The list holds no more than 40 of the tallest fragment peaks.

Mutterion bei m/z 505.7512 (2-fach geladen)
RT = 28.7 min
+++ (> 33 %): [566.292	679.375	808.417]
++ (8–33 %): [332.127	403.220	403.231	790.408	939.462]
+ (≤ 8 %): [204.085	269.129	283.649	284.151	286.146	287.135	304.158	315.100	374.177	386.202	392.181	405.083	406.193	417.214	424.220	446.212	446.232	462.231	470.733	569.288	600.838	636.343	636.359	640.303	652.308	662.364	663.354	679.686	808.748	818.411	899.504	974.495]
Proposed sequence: AMELYVER, very strong
PTMs: none | Calculated mass: 1009.4903 Da | Intensity explained: 78% | Protein match: Biotin synthesis protein bioC (bioC, A0A0H3C6I4) | Position in protein: 241-248 | Species: Caulobacter vibrioides | Observed mass: 1009.488 Da
Ion assignments: 283.649: y4^2 | 287.135: y2-NH3 | 304.158: y2 | 332.127: b3 | 374.177: int. MEL | 386.202: y3-NH3 | 392.181: int. YVE | 403.231: y3 | 406.193: int. ELY | 566.292: y4 | 679.375: y5 | 790.408: y6-H2O | 808.417: y6 | 939.462: y7

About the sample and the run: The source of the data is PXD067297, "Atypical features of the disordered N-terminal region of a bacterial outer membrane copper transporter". Sampled organism(s): Caulobacter vibrioides NA1000. Sample details: strain: NA1000; medium: PYE. The digest was prepared with trypsin. The mass spectrometer used for acquisition was timsTOF Pro.